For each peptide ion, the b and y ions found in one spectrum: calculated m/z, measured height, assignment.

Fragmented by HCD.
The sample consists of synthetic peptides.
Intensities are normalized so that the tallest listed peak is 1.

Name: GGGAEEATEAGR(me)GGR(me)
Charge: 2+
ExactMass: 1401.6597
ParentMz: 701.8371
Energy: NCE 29
peaks:
  - mz: 172.072
    intensity: 0.07
    ann: "b3+"
  - mz: 189.135
    intensity: 0.28
    ann: "y1+"
  - mz: 243.109
    intensity: 0.12
    ann: "b4+"
  - mz: 303.178
    intensity: 0.12
    ann: "y3+"
  - mz: 372.151
    intensity: 0.14
    ann: "b5+"
  - mz: 416.225
    intensity: 0.08
    ann: "y8++"
  - mz: 451.744
    intensity: 1.00
    ann: "y9++"
  - mz: 501.194
    intensity: 0.12
    ann: "b6+"
  - mz: 516.265
    intensity: 0.91
    ann: "y10++"
  - mz: 572.231
    intensity: 0.12
    ann: "b7+"
  - mz: 580.786
    intensity: 0.08
    ann: "y11++"
  - mz: 601.353
    intensity: 0.49
    ann: "y6+"
  - mz: 644.816
    intensity: 0.40
    ann: "y13++"
  - mz: 802.321
    intensity: 0.13
    ann: "b9+"
  - mz: 1214.540
    intensity: 0.15
    ann: "b14+"

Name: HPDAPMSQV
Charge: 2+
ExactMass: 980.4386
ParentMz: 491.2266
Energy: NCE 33
peaks:
  - mz: 118.086
    intensity: 0.31
    ann: "y1+"
  - mz: 235.119
    intensity: 0.31
    ann: "b2+"
  - mz: 246.145
    intensity: 0.04
    ann: "y2+"
  - mz: 259.622
    intensity: 0.26
    ann: "b5++"
  - mz: 325.142
    intensity: 0.01
    ann: "b6++"
  - mz: 333.177
    intensity: 0.02
    ann: "y3+"
  - mz: 350.146
    intensity: 0.04
    ann: "b3+"
  - mz: 368.658
    intensity: 0.05
    ann: "b7++"
  - mz: 421.183
    intensity: 1.00
    ann: "b4+"
  - mz: 518.236
    intensity: 0.13
    ann: "b5+"
  - mz: 649.276
    intensity: 0.49
    ann: "b6+"
  - mz: 736.308
    intensity: 0.13
    ann: "b7+"
  - mz: 864.367
    intensity: 0.10
    ann: "b8+"

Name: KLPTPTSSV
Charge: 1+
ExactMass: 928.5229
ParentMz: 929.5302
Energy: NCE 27
peaks:
  - mz: 292.150
    intensity: 0.02
    ann: "y3+"
  - mz: 440.287
    intensity: 0.18
    ann: "b4+"
  - mz: 490.251
    intensity: 0.45
    ann: "y5+"
  - mz: 591.298
    intensity: 0.04
    ann: "y6+"
  - mz: 638.387
    intensity: 0.03
    ann: "b6+"
  - mz: 688.351
    intensity: 1.00
    ann: "y7+"
  - mz: 725.419
    intensity: 0.05
    ann: "b7+"
  - mz: 801.435
    intensity: 0.20
    ann: "y8+"
  - mz: 812.451
    intensity: 0.07
    ann: "b8+"

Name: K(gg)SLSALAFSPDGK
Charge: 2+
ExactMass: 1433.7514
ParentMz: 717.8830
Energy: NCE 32
peaks:
  - mz: 147.113
    intensity: 0.28
    ann: "y1+"
  - mz: 204.134
    intensity: 0.39
    ann: "y2+"
  - mz: 319.161
    intensity: 0.12
    ann: "y3+"
  - mz: 330.177
    intensity: 0.19
    ann: "b2+"
  - mz: 416.214
    intensity: 1.00
    ann: "y4+"
  - mz: 443.261
    intensity: 0.34
    ann: "b3+"
  - mz: 503.246
    intensity: 0.74
    ann: "y5+"
  - mz: 530.293
    intensity: 0.14
    ann: "b4+"
  - mz: 601.330
    intensity: 0.14
    ann: "b5+"
  - mz: 650.314
    intensity: 0.46
    ann: "y6+"
  - mz: 714.414
    intensity: 0.20
    ann: "b6+"
  - mz: 721.352
    intensity: 0.61
    ann: "y7+"
  - mz: 785.452
    intensity: 0.12
    ann: "b7+"
  - mz: 834.436
    intensity: 0.46
    ann: "y8+"
  - mz: 905.473
    intensity: 0.38
    ann: "y9+"
  - mz: 932.520
    intensity: 0.13
    ann: "b8+"
  - mz: 992.505
    intensity: 0.86
    ann: "y10+"
  - mz: 1019.552
    intensity: 0.10
    ann: "b9+"
  - mz: 1105.589
    intensity: 0.65
    ann: "y11+"
  - mz: 1192.621
    intensity: 0.49
    ann: "y12+"

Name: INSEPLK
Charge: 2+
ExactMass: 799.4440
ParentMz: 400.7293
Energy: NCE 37
peaks:
  - mz: 147.113
    intensity: 0.31
    ann: "y1+"
  - mz: 228.134
    intensity: 0.05
    ann: "b2+"
  - mz: 260.197
    intensity: 0.19
    ann: "y2+"
  - mz: 357.250
    intensity: 1.00
    ann: "y3+"
  - mz: 486.292
    intensity: 0.03
    ann: "y4+"
  - mz: 573.324
    intensity: 0.10
    ann: "y5+"
  - mz: 687.367
    intensity: 0.18
    ann: "y6+"